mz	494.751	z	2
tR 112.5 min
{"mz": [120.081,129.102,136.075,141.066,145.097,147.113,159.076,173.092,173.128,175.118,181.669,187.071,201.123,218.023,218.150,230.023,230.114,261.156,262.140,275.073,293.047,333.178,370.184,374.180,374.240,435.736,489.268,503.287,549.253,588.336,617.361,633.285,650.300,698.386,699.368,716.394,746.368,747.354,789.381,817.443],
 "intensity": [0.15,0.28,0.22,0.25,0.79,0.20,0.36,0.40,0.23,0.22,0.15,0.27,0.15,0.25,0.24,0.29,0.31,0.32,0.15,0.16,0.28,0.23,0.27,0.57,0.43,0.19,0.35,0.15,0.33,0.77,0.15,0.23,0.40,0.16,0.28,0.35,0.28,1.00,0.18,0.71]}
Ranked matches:
1) AGLPTSAEDK (confidence 99%)
Modifications: none; Chemical formula: C41H69N11O17; Monoisotopic mass: 987.4873 Da; Cleavages seen: 5 of 9; Protein: 6,7-dimethyl-8-ribityllumazine synthase (ribH, P9WHE9); Species: Mycobacterium tuberculosis; Stretches of unproven order: A1-L3, S6-E8
Peaks accounted for: 129.102 = y1-H2O; 147.113 = y1; 262.140 = y2; 374.180 = y7^2; 549.253 = y5; 650.300 = y6; 747.354 = y7
Probable second peptide in the scan: TATQVDLGGK (2+), giving 173.092 = b2; 261.156 = y3; 374.240 = y4; 489.268 = y5; 588.336 = y6; 716.394 = y7; 817.443 = y8

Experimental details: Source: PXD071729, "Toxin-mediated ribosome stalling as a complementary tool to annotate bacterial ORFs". Origin (species): Mycobacterium tuberculosis H37Rv. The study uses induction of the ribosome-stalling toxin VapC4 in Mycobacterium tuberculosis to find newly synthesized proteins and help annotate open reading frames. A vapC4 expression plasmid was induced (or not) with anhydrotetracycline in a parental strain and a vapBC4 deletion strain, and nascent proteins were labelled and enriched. Proteins were cut into peptides with trypsin. Analysis was carried out on Orbitrap Eclipse.